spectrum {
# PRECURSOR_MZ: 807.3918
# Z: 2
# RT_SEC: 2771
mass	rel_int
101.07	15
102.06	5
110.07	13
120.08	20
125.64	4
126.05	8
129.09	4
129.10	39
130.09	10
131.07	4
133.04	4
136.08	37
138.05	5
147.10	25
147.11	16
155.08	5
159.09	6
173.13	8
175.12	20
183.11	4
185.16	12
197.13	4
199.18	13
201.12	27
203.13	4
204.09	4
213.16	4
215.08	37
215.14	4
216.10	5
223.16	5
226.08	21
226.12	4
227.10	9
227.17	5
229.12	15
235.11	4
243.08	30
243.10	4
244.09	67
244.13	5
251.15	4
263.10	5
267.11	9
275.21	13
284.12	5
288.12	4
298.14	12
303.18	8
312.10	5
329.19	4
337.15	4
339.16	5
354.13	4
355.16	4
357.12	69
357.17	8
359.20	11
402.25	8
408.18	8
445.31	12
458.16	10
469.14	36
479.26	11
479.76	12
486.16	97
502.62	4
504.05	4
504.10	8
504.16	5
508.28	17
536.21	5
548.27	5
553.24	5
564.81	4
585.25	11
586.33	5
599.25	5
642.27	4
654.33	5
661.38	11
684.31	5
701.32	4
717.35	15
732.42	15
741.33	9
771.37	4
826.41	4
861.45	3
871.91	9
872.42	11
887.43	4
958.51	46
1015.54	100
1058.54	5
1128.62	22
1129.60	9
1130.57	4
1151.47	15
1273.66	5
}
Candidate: C[Pyro-carbamidomethyl]VNELGPEASEAVKK
Est. probability: 75%
Observed mass: 1612.769 Da
Interpreted peaks:
imm(E) 102.06
y1-H2O 129.10
y1-NH3 130.09
y1 147.11
int. GP 155.08
a2 215.08
int. NE-CO 216.10
int. NE-H2O 226.08
int. PE 227.10
b2 243.08
int. NE 244.09
y2 275.21
int. GPE 284.12
int. EAS 288.12
int. PEA 298.14
int. GPEA 355.16
b3 357.12
y4 445.31
b4-NH3 469.14
y9^2 479.76
b4 486.16
y10^2 508.28
y11^2 564.81
int. PEASEA 585.25
b5 599.25
y7 732.42
y9 958.51
y10 1015.54
y11 1128.62
b11-H2O 1151.47

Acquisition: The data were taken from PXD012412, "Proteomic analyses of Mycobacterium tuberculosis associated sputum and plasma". The study covers Mycobacterium tuberculosis and Homo sapiens. Proteolytic enzyme: trypsin. Data were collected with HCD fragmentation on Q Exactive.